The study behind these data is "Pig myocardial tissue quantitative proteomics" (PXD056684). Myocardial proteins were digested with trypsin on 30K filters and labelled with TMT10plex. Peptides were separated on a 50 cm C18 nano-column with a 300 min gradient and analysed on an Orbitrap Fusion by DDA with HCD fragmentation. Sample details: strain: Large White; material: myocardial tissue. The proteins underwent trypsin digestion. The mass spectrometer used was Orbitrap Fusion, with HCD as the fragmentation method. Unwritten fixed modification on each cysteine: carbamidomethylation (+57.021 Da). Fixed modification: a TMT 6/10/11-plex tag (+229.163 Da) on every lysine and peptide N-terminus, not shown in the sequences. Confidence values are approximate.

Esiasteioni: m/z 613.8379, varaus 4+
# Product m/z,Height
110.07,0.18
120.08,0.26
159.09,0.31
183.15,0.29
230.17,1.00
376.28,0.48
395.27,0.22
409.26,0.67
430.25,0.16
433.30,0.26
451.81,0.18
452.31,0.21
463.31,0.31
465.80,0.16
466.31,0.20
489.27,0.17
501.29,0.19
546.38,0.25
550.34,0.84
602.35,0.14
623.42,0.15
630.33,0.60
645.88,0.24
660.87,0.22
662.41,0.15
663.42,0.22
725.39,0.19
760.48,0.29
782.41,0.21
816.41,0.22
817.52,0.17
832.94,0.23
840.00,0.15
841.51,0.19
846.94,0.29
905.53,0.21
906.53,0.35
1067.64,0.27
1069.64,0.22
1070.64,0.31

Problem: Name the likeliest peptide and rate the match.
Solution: AEAEWFKENEPLSSK
How sure: 99%

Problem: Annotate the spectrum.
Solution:
| m/z | ion |
|---|---|
| 376.28 | y1 |
| 463.31 | y2 |
| 550.34 | y3 |
| 663.42 | y4 |
| 760.48 | y5 |
| 430.25 | b2 |
| 501.29 | b3 |
| 630.33 | b4 |
| 816.41 | b5 |
| 660.87 | b7^2 |
| 725.39 | b8^2 |
| 782.41 | b9^2 |
| 846.94 | b10^2 |
| 120.08 | F immonium |
| 159.09 | W immonium |
| 230.17 | tag ion |

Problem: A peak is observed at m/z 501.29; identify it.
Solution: The signal at m/z 501.29 is annotated b3: the first 3 residues (AEA), charge 1+.